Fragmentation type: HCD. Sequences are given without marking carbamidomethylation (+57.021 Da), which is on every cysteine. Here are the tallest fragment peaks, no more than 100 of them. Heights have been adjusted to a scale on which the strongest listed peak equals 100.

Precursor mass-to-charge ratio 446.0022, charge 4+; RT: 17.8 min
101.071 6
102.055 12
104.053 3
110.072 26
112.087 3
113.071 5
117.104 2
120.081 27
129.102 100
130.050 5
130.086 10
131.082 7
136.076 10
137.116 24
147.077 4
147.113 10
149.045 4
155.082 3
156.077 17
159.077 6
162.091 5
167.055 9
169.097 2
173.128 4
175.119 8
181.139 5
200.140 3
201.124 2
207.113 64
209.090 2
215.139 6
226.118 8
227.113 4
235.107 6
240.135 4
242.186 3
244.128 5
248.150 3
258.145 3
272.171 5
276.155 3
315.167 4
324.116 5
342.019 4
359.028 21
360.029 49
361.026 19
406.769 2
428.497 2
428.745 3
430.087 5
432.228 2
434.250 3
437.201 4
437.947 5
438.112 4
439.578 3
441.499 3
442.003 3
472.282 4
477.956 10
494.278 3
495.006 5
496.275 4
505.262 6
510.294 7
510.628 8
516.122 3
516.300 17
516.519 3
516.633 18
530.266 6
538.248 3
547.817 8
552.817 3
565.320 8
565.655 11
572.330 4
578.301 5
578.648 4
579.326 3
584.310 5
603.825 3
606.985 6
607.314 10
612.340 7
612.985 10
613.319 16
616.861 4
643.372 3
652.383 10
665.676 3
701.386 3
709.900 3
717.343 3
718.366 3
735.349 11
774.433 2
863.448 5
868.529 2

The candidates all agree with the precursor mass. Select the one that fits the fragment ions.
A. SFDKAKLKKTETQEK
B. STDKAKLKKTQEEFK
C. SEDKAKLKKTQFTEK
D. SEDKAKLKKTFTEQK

A, namely SFDKAKLKKTETQEK. Matched b and y ions: 14 for A, 2 for B, 4 for C and 4 for D.

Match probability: 0.99
Matched peaks: y1 (147.113), y2 (276.155), y4 (505.262), y6 (735.349), y7 (863.448), y7^2 (432.228), y8^2 (496.275), y9^2 (552.817), y10^2 (616.861), y11^2 (652.383), y12^3 (477.956), y13^3 (516.300), y14^3 (565.320), b2 (235.107), y1-H2O (129.102), y1-NH3 (130.086), y2-H2O (258.145), y4-H2O^2 (244.128), y6-H2O (717.343), y11-H2O^2 (643.372), a2 (207.113), prec-H2O^4 (441.499), int DKA (315.167), Imm-Q (101.071), Imm-E (102.055), Imm-F (120.081), y13^3+i (516.633), y14^3+i (565.655)